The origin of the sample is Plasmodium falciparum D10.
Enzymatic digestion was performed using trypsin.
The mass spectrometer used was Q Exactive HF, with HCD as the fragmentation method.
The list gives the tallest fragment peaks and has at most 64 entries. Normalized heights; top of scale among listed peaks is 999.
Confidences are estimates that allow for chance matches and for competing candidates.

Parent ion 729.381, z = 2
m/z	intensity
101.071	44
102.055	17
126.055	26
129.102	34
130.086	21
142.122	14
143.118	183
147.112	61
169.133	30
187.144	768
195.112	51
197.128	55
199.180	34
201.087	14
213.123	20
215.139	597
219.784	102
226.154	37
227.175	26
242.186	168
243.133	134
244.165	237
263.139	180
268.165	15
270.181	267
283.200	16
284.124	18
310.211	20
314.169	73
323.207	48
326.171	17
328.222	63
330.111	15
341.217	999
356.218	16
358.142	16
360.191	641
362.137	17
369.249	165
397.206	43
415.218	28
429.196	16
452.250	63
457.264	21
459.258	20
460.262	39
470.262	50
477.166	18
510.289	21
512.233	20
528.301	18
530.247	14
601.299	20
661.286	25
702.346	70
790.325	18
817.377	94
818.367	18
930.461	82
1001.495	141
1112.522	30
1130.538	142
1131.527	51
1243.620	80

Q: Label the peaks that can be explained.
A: 147.112: y1, 244.165: y2, 341.217: y3, 470.262: y4, 601.299: y5, 702.346: y6, 817.377: y7, 930.461: y8, 1001.495: y9, 1130.538: y10, 1243.620: y11, 215.139: b2, 328.222: b3, 457.264: b4, 528.301: b5, 129.102: y1-H2O, 130.086: y1-NH3, 226.154: y2-H2O, 323.207: y3-H2O, 452.250: y4-H2O, 1112.522: y10-H2O, 197.128: b2-H2O, 310.211: b3-H2O, 510.289: b5-H2O, 187.144: a2, 195.112: int. PP, 199.180: int. LI-CO, 201.087: int. EA, 227.175: int. LI, 243.133: int. IE, 314.169: int. IEA, 356.218: int. LIE, 358.142: int. MEP, 362.137: int. TME, 429.196: int. EALD, 477.166: int. DTME, 102.055: immonium E

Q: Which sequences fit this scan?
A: TLIEALDTMEPPK, probability 99%